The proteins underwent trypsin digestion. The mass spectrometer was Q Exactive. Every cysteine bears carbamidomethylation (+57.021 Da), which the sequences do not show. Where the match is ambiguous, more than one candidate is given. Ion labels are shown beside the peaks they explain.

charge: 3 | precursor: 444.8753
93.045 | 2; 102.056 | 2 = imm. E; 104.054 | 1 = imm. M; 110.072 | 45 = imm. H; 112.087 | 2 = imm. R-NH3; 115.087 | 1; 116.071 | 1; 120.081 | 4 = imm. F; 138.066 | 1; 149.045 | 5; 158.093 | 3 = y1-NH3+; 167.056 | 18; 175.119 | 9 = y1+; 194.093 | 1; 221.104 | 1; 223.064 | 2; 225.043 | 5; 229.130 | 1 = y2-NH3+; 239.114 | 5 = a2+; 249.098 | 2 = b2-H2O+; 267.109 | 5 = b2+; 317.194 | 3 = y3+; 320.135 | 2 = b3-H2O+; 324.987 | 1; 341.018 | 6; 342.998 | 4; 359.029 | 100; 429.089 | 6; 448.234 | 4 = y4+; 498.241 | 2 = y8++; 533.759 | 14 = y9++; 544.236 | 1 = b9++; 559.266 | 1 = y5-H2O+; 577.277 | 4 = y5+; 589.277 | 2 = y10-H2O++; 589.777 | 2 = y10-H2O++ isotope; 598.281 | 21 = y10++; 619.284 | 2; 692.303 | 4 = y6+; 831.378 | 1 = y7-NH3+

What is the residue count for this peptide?
It has 11 residues.

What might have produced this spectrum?
HEAFRDEMAAR
How sure: very strong, 99%
Next best: none in contention